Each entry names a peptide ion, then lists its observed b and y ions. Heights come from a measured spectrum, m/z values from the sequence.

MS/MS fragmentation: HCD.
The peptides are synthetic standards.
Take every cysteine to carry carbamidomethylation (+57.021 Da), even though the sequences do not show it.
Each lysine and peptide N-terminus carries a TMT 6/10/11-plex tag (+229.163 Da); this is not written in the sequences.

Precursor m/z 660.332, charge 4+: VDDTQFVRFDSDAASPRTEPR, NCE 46
(175.1190,48) = y1
(272.1717,100) = y2
(329.2386,8) = b1
(378.2116,2) = y6(2+)
(401.2143,1) = y3
(444.2656,13) = b2
(492.7647,6) = y9(2+)
(502.2620,5) = y4
(559.2925,22) = b3
(593.7942,2) = y11(2+)
(595.8220,1) = b8(2+)
(726.8697,4) = b10(2+)
(770.3857,2) = b11(2+)
(788.3987,7) = b5
(827.8992,8) = b12(2+)
(863.4177,1) = b13(2+)
(935.4672,2) = b6

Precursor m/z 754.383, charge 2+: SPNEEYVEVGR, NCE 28
(175.1190,21) = y1
(232.1404,7) = y2
(317.2022,100) = b1
(331.2088,53) = y3
(460.2514,6) = y4
(528.2979,4) = b3
(559.3198,3) = y5
(596.2856,7) = y10(2+)
(657.3405,15) = b4
(722.3832,16) = y6
(786.3831,23) = b5
(851.4258,8) = y7
(949.4465,11) = b6
(980.4683,2) = y8
(1048.5149,7) = b7
(1094.5112,2) = y9
(1177.5575,18) = b8
(1191.5641,32) = y10
(1276.6259,3) = b9
(1333.6473,5) = b10

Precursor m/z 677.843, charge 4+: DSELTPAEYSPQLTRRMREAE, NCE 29
(148.0604,1) = y1
(345.1971,5) = b1
(432.2292,4) = b2
(462.9139,3) = y11(3+)
(546.2790,4) = y13(3+)
(561.2718,57) = b3
(589.2932,4) = y14(3+)
(645.3231,100) = y16(3+)
(674.3558,65) = b4
(679.0057,9) = y17(3+)
(693.8672,11) = y11(2+)
(737.3832,11) = y12(2+)
(775.4035,45) = b5
(818.9149,20) = y13(2+)
(854.4375,4) = b20(3+)
(883.4362,19) = y14(2+)
(918.9547,18) = y15(2+)
(943.4934,3) = b7
(947.4839,3) = y7
(967.4811,49) = y16(2+)
(1018.0049,1) = y17(2+)
(1072.5360,3) = b8

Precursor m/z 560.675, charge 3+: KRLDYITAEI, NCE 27
(132.1019,23) = y1
(261.1445,4) = y2
(332.1816,2) = y3
(433.2293,1) = y4
(486.3238,10) = b4(2+)
(567.8554,3) = b5(2+)
(624.3975,13) = b6(2+)
(674.9213,22) = b7(2+)
(710.4398,54) = b8(2+)
(774.9611,100) = b9(2+)

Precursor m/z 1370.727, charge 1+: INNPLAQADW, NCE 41
(205.0972,4) = y1
(320.1241,4) = y2
(343.2543,62) = b1
(457.2972,79) = b2
(571.3401,100) = b3
(668.3929,35) = b4
(781.4769,18) = b5
(852.5141,7) = b6
(980.5726,1) = b7

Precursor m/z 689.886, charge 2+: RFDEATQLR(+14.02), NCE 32
(189.1346,100) = y1
(302.2187,7) = y2
(386.2713,39) = b1
(389.2083,2) = b4(2+)
(424.7268,2) = b5(2+)
(430.2773,4) = y3
(475.2507,5) = b6(2+)
(531.3250,4) = y4
(533.3397,7) = b2
(539.2800,42) = b7(2+)
(595.8220,29) = b8(2+)
(602.3621,28) = y5
(648.3667,86) = b3
(731.4046,79) = y6
(777.4092,15) = b4
(846.4316,7) = y7
(848.4464,4) = b5
(949.4941,6) = b6
(993.5000,25) = y8
(1077.5526,14) = b7
(1190.6367,18) = b8

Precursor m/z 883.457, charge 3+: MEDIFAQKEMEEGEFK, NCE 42
(361.2107,21) = b1
(376.2757,36) = y1
(490.2533,16) = b2
(523.3442,23) = y2
(605.2802,100) = b3
(652.3867,4) = y3
(709.4082,14) = y4
(711.3968,5) = b8(2+)
(718.3643,26) = b4
(775.9181,7) = b9(2+)
(838.4508,10) = y5
(865.4327,18) = b5
(905.9596,3) = b11(2+)
(936.4698,11) = b6
(967.4934,4) = y6
(1063.5129,3) = b14(2+)
(1064.5284,5) = b7
(1098.5339,6) = y7
(1227.5764,3) = y8

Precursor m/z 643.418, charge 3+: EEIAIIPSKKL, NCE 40
(359.2128,31) = b1
(423.8125,3) = y3(2+)
(467.3285,2) = y4(2+)
(488.2554,62) = b2
(489.3598,12) = y2
(515.8549,75) = y5(2+)
(572.3969,16) = y6(2+)
(601.3395,43) = b3
(628.9390,6) = y7(2+)
(664.4575,9) = y8(2+)
(672.3766,100) = b4
(720.4473,4) = b9(2+)
(720.9995,5) = y9(2+)
(785.4606,62) = b5
(846.6177,4) = y3
(898.5447,26) = b6
(933.6497,6) = y4
(1030.7025,56) = y5
(1143.7865,8) = y6
(1256.8706,3) = y7
(1327.9077,3) = y8

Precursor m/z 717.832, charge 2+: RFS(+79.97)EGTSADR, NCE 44
(175.1190,100) = y1
(290.1459,3) = y2
(361.1830,3) = y3
(386.2713,20) = b1
(533.3397,3) = b2
(549.2627,2) = y5
(606.2842,13) = y6

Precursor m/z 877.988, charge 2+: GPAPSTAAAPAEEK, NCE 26
(287.1917,36) = b1
(376.2757,66) = y1
(384.2444,3) = b2
(455.2816,100) = b3
(505.3183,51) = y2
(552.3343,3) = b4
(634.3609,8) = y3
(639.3663,9) = b5
(650.8510,10) = y11(2+)
(705.3980,2) = y4
(734.8959,30) = y13(2+)
(740.4140,14) = b6
(802.4508,76) = y5
(811.4511,17) = b7
(873.4879,20) = y6
(882.4882,22) = b8
(944.5250,15) = y7
(953.5254,45) = b9
(1015.5621,9) = y8
(1116.6099,4) = y9
(1250.6578,9) = b12
(1300.6946,13) = y11
(1379.7004,4) = b13

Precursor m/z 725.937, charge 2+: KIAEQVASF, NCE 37
(166.0863,6) = y1
(253.1183,7) = y2
(450.7996,31) = b4(2+)
(514.8289,100) = b5(2+)
(564.3631,35) = b6(2+)
(587.4281,7) = b1
(599.8817,20) = b7(2+)
(643.3976,5) = b8(2+)
(700.5121,4) = b2
(771.5493,3) = b3
(900.5919,12) = b4
(1028.6505,13) = b5
(1127.7189,3) = b6
(1198.7560,1) = b7

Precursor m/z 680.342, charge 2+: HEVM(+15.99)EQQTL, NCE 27
(132.1019,3) = y1
(233.1496,16) = y2
(361.2082,9) = y3
(367.2291,3) = b1
(371.6914,4) = b4(2+)
(436.2127,8) = b5(2+)
(489.2667,2) = y4
(496.2717,5) = b2
(500.2420,44) = b6(2+)
(564.2713,100) = b7(2+)
(595.3401,15) = b3
(614.7951,63) = b8(2+)
(618.3093,1) = y5
(742.3755,12) = b4
(765.3447,1) = y6
(871.4181,13) = b5
(999.4767,23) = b6
(1127.5353,9) = b7

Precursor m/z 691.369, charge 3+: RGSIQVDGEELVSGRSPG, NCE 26
(173.0921,25) = y2
(260.1241,6) = y3
(386.2374,8) = b5(2+)
(435.7716,13) = b6(2+)
(473.2467,11) = y5
(493.2850,100) = b7(2+)
(521.7958,3) = b8(2+)
(560.2787,43) = y6
(586.3171,27) = b9(2+)
(643.4089,3) = b4
(650.8384,55) = b10(2+)
(659.3471,34) = y7
(707.3804,55) = b11(2+)
(756.9146,37) = b12(2+)
(772.4312,22) = y8
(800.4306,12) = b13(2+)
(870.5359,4) = b6
(901.4738,10) = y9
(906.9919,4) = b15(2+)
(950.5079,19) = b16(2+)
(1087.5378,27) = y11

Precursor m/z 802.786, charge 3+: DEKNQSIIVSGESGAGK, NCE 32
(324.6975,1) = y5(2+)
(345.1971,5) = b1
(376.2757,6) = y1
(416.2525,2) = b3(2+)
(433.2972,18) = y2
(461.2456,2) = y8(2+)
(473.2739,4) = b4(2+)
(474.2397,3) = b2
(504.3343,9) = y3
(537.3032,13) = b5(2+)
(561.3558,22) = y4
(567.3218,4) = y10(2+)
(580.8192,40) = b6(2+)
(623.8638,11) = y11(2+)
(637.3613,84) = b7(2+)
(648.3878,31) = y5
(693.9033,100) = b8(2+)
(743.4375,72) = b9(2+)
(777.4304,10) = y6
(786.9535,27) = b10(2+)
(815.4642,8) = b11(2+)
(834.4518,31) = y7
(879.9855,23) = b12(2+)
(921.4839,51) = y8
(923.5015,12) = b13(2+)
(952.0123,6) = b14(2+)
(967.0596,2) = y15(2+)
(987.5308,6) = b15(2+)
(1020.5523,23) = y9
(1031.5808,2) = y16(2+)
(1073.5991,2) = b5
(1133.6364,13) = y10
(1160.6312,2) = b6
(1246.7205,2) = y11
(1273.7152,1) = b7
(1333.7524,1) = y12
(1386.7993,2) = b8